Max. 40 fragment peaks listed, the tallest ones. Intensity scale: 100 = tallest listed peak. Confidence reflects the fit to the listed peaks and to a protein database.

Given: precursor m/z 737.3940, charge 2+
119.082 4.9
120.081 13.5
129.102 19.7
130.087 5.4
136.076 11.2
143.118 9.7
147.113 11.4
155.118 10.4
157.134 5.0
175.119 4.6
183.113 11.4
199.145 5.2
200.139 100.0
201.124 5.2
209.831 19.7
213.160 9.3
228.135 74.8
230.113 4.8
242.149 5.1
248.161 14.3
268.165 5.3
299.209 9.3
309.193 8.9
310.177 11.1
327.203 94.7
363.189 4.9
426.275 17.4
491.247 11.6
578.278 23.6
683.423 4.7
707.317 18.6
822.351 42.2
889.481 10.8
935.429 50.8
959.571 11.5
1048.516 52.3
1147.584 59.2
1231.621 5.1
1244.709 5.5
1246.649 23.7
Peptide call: NLVVLLDESQDTK
Confidence in the match: 99%
Mods: none; Molecular formula: C63H108N16O24; Calculated monoisotopic mass: 1472.7722 Da; Precursor mass error: +0.8 ppm; Matched intensity: 82%; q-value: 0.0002; Protein's organism: Clostridioides difficile; Residues whose order the peaks leave open: N1-L2
Peaks accounted for:
| m/z | ion |
|---|---|
| 129.102 | y1-H2O |
| 130.087 | y1-NH3 |
| 147.113 | y1 |
| 199.145 | internal VV |
| 200.139 | a2 |
| 213.160 | internal LV |
| 228.135 | b2 |
| 248.161 | y2 |
| 299.209 | a3 |
| 309.193 | b3-H2O |
| 310.177 | b3-NH3 |
| 327.203 | b3 |
| 363.189 | y3 |
| 426.275 | b4 |
| 491.247 | y4 |
| 578.278 | y5 |
| 707.317 | y6 |
| 822.351 | y7 |
| 935.429 | y8 |
| 1048.516 | y9 |
| 1147.584 | y10 |
| 1246.649 | y11 |

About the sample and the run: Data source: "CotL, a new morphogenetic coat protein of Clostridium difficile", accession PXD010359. The biological material was derived from Clostridioides difficile 630. The study characterises CotL, a spore coat protein of Clostridioides difficile needed for assembly of the spore coat and exosporium. Shotgun proteomics of purified spores was used to identify spore proteins. Only one run, from strain 630 spores, is deposited here. Experimental condition: strain: 630; material: spores; extract: total spore proteins, urea 8 M. The digestion used trypsin. The measurements used Q Exactive HF as the mass spectrometer and HCD for fragmentation.